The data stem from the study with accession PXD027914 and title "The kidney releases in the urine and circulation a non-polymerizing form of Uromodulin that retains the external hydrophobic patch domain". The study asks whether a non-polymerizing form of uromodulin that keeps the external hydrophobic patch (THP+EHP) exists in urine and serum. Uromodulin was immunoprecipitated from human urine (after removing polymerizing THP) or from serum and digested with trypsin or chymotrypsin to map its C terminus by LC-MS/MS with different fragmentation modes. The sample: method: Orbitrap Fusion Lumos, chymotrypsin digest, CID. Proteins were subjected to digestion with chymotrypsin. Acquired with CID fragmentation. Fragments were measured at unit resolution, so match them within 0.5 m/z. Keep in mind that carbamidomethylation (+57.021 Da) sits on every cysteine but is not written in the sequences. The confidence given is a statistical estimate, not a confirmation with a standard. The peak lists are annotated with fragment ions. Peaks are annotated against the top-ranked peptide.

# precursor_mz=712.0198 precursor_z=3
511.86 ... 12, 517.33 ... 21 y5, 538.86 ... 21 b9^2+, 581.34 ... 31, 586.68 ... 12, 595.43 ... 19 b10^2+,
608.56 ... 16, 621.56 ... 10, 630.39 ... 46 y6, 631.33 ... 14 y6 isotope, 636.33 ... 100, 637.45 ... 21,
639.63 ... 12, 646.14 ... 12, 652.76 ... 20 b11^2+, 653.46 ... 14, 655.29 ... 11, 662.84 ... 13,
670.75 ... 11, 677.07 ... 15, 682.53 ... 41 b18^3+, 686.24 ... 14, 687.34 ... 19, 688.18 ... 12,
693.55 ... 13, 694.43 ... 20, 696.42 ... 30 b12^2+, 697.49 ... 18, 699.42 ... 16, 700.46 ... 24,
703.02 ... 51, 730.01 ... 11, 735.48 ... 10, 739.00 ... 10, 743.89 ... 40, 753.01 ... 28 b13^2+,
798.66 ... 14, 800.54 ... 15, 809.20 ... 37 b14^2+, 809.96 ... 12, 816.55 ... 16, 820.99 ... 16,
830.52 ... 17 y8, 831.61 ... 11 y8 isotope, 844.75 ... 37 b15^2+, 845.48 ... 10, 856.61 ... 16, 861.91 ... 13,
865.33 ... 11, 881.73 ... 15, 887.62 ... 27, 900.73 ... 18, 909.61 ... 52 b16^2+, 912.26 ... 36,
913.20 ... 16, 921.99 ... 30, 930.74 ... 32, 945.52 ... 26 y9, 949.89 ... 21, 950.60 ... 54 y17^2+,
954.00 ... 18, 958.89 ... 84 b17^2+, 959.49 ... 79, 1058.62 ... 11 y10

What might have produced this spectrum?
SM[+15.9949]DNNRNLDLDSIIAEVKA
Probability correct: 99%

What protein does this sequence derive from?
Keratin, type II cytoskeletal 75 (KRT75, O95678), residues 307 to 325; number of other genes with the same peptide: 5.

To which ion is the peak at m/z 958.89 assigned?
At m/z 958.89: b17^2+, corresponding to the first 17 residues (SMDNNRNLDLDSIIAEV), charge 2+.